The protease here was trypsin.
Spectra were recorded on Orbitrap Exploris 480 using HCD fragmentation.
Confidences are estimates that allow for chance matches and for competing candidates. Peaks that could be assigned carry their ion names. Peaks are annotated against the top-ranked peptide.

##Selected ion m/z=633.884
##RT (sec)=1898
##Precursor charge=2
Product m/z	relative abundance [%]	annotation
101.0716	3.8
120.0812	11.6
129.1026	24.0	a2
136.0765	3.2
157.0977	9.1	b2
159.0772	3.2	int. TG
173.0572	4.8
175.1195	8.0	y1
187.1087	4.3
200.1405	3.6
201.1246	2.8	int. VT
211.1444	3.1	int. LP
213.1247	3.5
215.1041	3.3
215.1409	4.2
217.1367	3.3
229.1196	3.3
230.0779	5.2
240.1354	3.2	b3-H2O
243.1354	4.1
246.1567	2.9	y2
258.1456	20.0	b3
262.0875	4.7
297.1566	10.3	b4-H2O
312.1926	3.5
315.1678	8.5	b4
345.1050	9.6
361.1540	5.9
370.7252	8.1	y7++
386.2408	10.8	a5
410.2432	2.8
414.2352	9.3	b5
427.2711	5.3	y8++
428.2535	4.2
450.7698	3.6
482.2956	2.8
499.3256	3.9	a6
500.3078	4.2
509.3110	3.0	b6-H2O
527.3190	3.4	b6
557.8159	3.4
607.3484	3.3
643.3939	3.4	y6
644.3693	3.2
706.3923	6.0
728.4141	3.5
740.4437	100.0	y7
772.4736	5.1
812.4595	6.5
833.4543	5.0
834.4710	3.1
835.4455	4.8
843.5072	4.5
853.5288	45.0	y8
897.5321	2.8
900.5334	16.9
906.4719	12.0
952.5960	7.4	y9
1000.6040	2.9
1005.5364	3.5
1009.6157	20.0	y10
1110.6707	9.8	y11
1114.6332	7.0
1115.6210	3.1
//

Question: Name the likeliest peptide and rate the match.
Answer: GVTGVLPNVLAAR 0.99
Probable second peptide in the scan: DGGDVELVDVGADGVVKVR, 3+, precursor 633.67. Ions: b2 173.0572, b3 230.0779, b4 345.1050, y7 772.4736, y8 843.5072, y9 900.5334